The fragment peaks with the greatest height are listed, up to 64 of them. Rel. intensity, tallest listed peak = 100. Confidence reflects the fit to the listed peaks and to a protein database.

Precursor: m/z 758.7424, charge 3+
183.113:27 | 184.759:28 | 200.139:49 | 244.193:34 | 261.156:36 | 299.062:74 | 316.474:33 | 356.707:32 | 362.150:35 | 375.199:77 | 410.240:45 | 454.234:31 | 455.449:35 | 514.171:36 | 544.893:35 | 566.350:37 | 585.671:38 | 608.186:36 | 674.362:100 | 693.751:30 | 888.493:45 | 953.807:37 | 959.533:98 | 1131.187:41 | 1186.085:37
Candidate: QVSLPASQYIDLALTWINNK, 90%
Mods: none; Formula: C104H164N26O31; Calculated mass: 2273.2056 Da; Backbone bonds with an ion: 5 of 19; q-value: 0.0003; Protein match: CBK1 kinase activator protein MOB2 (MOB2, P43563); Protein positions: 173-192; Protein's organism: Saccharomyces cerevisiae; Observed mass: 2273.205 Da; Residues the ladder does not order: Q1-L12, L14-T15, W16-I17, N19-K20
Annotated peaks:
| m/z | ion |
|---|---|
| 261.156 | y2 |
| 375.199 | y3 |
| 674.362 | y5 |
| 888.493 | y7 |
| 959.533 | y8 |
| 410.240 | b4-H2O |
| 200.139 | a2 |

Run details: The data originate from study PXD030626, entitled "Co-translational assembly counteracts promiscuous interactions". Sample from Saccharomyces cerevisiae. Sample conditions: material: affinity pull-down eluate. Cleavage enzyme: trypsin. Instrument of acquisition: Orbitrap Fusion Lumos. These are deconvoluted peaks, so an ion of higher charge, the precursor included, can appear at its 1+ m/z.